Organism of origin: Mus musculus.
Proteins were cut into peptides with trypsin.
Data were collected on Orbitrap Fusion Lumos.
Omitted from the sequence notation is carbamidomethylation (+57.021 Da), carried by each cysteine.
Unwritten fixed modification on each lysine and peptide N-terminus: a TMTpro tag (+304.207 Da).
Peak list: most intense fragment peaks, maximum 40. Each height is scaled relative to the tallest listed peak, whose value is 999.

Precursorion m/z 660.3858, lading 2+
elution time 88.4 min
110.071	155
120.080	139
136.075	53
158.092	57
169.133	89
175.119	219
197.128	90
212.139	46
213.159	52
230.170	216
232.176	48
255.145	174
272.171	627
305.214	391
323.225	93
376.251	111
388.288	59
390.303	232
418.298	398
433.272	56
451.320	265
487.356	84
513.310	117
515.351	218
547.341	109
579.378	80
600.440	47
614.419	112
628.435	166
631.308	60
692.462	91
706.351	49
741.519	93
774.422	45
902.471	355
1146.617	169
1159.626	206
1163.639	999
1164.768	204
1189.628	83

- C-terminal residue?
  Arginine [R].

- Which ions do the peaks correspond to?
  175.119 y1+ +R, 272.171 y2+ +P, 706.351 y6+, 902.471 y8+ +PV, 418.298 b1+ +L, 515.351 b2+ +P, 614.419 b3+ +V, 158.092 y1-NH3+, 255.145 y2-NH3+, 390.303 a1+, 487.356 a2+, 631.308 internal PVFGTE, 120.080 imm. F, 305.214 cleaved tag

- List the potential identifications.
  * LPVFGTEPR | 0.99

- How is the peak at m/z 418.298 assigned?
  mz=418.298; ion=b1+; description=the first residue (L), charge 1+